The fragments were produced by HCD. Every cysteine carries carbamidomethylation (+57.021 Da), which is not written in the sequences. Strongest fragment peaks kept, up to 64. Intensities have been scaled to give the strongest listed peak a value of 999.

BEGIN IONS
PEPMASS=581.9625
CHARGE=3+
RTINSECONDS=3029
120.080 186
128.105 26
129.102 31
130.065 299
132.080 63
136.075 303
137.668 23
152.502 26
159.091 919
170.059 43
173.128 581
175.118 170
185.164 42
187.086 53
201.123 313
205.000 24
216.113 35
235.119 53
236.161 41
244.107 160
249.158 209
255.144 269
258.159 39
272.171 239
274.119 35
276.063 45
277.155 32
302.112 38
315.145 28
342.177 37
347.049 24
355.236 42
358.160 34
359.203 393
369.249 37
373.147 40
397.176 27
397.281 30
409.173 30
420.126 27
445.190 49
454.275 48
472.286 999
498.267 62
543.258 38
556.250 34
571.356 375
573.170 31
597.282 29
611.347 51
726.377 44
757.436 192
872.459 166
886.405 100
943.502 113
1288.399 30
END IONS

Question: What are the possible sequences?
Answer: SLEDLGWADWVLSPR, 0.99

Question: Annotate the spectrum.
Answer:
472.286,y4
159.091,immonium W
173.128,a2
359.203,y3
571.356,y5
201.123,b2
255.144,y2-NH3
272.171,y2
757.436,y6
175.118,y1
872.459,y7
244.107,internal GW
943.502,y8
445.190,b4
454.275,y4-H2O
302.112,internal DW
342.177,y3-NH3
274.119,internal DW-CO
216.113,internal GW-CO
358.160,internal LED
597.282,b6-H2O
315.145,internal GWA

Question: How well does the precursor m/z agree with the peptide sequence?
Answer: Calculated m/z 581.9615 implies an error of +1.7 ppm.

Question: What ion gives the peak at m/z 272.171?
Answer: The signal at m/z 272.171 corresponds to y2, namely the last 2 residues (PR), charge 1+.

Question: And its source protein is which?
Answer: Growth/differentiation factor 15 (GDF15, Q99988), residues 219 to 233.

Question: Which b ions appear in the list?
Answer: b2 and b4.